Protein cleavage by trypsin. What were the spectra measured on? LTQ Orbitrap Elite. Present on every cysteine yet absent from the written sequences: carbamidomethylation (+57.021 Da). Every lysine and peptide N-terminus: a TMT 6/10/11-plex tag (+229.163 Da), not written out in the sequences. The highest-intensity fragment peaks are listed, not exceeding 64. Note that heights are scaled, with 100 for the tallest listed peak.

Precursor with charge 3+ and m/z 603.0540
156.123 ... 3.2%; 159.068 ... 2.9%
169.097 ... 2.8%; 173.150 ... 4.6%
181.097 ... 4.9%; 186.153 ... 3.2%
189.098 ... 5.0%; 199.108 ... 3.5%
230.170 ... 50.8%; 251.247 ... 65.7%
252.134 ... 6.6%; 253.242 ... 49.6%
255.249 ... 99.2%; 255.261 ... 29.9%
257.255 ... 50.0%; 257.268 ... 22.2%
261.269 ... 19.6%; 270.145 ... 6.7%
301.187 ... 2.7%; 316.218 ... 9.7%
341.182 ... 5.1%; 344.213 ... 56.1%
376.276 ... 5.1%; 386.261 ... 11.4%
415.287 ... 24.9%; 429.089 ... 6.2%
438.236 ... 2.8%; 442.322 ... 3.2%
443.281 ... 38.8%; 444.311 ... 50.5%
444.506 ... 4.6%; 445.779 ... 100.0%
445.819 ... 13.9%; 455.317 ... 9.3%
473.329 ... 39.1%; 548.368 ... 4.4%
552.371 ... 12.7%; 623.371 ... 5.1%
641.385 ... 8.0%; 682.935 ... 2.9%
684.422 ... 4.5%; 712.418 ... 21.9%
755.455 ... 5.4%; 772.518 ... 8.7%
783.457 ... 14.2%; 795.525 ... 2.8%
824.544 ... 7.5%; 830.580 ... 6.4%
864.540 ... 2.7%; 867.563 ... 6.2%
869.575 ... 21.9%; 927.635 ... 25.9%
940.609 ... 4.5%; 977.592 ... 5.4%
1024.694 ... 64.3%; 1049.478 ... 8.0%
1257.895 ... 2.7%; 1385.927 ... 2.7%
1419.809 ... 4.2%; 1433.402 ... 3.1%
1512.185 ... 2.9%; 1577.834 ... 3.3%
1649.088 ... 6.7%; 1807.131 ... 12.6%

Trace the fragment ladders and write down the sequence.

The precursor, m/z 603.0540 with charge state 3+, has neutral mass 1806.140 Da.

y-ion series, C-terminus onward, starting at 19.018 (water plus a proton):
y1 376.276: +357.258 = K(+229.16)
y2 473.329: +97.053 = P
y3 830.580: +357.251 = K(+229.16)
y4 927.635: +97.055 = P
y5 1024.694: +97.059 = P
From the last y ion to the whole peptide (MH+): 782.45 = a gap (residues unknown)

b series, N-terminal end first, starting from the mass of a proton (1.007):
b1 344.213: +343.206 = N with the terminal +229.16
b2 443.281: +99.068 = V
b4 641.385: +198.104 = a gap that may be P + T (this step gives no order)
b5 712.418: +71.033 = A
b6 783.457: +71.039 = A

Together the steps give NV[198.104]AAPPKPK, with each open stretch written as its mass.

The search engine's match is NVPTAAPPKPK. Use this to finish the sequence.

Gap 198.104 -> PT (198.100)
Calculated mass 1806.134 Da; observed 1806.140 Da.

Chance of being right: 0.99
Annotation: 230.170 whole tag, 252.134 internal PTA-H2O, 270.145 internal PTA, 316.218 a1, 341.182 internal PTAA, 344.213 b1, 376.276 y1, 415.287 a2, 438.236 internal PTAAP, 443.281 b2, 455.317 y2-H2O, 473.329 y2, 548.368 y6++, 552.371 internal PPK, 623.371 b4-H2O, 641.385 b4, 682.935 y9++, 684.422 a5, 712.418 b5, 783.457 b6, 830.580 y3, 927.635 y4, 1024.694 y5, 1807.131 parent